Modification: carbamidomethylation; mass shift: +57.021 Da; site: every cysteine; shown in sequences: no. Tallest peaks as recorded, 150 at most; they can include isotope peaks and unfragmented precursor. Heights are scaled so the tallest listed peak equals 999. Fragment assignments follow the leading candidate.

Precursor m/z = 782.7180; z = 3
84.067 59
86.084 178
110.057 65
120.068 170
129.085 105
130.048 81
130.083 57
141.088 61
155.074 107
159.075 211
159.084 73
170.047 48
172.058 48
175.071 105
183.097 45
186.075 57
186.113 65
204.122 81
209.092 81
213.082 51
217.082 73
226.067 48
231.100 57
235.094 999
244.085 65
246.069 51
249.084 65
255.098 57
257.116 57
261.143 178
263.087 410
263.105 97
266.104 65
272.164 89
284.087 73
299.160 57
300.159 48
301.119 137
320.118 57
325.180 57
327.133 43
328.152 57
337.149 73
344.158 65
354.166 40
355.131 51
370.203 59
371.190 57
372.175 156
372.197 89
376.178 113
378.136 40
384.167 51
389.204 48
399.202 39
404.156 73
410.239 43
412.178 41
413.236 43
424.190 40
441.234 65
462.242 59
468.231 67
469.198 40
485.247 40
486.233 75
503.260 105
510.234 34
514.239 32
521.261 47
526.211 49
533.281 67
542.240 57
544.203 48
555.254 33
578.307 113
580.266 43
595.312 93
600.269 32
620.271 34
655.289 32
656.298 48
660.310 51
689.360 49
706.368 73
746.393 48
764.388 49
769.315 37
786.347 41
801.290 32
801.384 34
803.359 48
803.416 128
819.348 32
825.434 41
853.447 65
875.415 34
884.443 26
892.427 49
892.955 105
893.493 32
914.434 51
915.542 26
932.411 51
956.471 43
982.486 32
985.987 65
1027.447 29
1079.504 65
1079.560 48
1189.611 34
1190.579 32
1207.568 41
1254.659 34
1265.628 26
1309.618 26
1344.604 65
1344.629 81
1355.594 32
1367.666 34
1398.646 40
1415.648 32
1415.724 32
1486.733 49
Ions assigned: 503.260 = y5; 932.411 = y9; 1079.504 = y10; 1207.568 = y11; 1344.604 = y12; 1415.648 = y13; 985.987 = y19++; 263.105 = b2; 372.197 = y4-NH3; 486.233 = y5-NH3; 786.347 = y8-NH3; 914.434 = y9-H2O; 1398.646 = y13-NH3
Candidates:
1) DFLWGGALAAHQFEGGWNQGGK (confidence 90%)
Modified residues: none
Calculated monoisotopic mass: 2345.0978 Da
Intensity explained: 9%
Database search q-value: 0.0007
Taxon: Bacillus subtilis
Stretches of unproven order: D1-F2, W4-A9, E14-W17, N18-K22

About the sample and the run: Material from Bacillus subtilis was analysed. Sample conditions: extract: phosphopeptide enrichment. Protease for the digest: trypsin. These spectra were measured on TripleTOF 5600.